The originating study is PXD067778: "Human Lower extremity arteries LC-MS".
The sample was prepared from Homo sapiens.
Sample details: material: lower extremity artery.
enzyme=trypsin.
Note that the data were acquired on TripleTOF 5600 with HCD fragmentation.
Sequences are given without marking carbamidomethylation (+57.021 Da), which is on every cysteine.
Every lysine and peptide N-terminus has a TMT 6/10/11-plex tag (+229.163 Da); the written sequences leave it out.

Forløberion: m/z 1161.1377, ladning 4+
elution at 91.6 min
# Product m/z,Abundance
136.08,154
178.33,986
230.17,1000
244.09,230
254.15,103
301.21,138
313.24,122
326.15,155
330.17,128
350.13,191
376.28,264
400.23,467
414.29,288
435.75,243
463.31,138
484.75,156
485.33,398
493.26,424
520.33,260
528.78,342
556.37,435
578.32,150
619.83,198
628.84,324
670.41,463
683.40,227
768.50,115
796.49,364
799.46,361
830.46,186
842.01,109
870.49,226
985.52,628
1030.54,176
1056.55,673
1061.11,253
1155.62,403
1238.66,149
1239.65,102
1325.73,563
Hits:
#1 AIAANEADAVTLDAGLVYDAYLAPNNLKPVVAEFYGSK 99%
Modifications: only the fixed ones
Chemical formula: C204[13C]12H337N46[15N]3O63
Calculated monoisotopic mass: 4640.4986 Da
Explained intensity: 70%
Bonds covered: 18 of 37
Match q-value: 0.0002
Protein: Serotransferrin (TF, P02787)
Species: Homo sapiens
Measured neutral mass: 4640.522 Da
Fragment annotation: y1 = 376.28, y2 = 463.31, y3 = 520.33, y4 = 683.40, y5 = 830.46, y7 = 1030.54, y10 = 1325.73, y15^2 = 1061.11, b1 = 301.21, b2 = 414.29, b3 = 485.33, b4 = 556.37, b5 = 670.41, b6 = 799.46, b7 = 870.49, b8 = 985.52, b9 = 1056.55, b10 = 1155.62, b11-18 = 1238.66, b11-17 = 1239.65, internal-NE = 244.09, internal-PNN = 326.15, internal-TLD = 330.17, internal-YDA = 350.13, internal-PNNLK = 796.49, imm(Y) = 136.08, cleaved tag = 230.17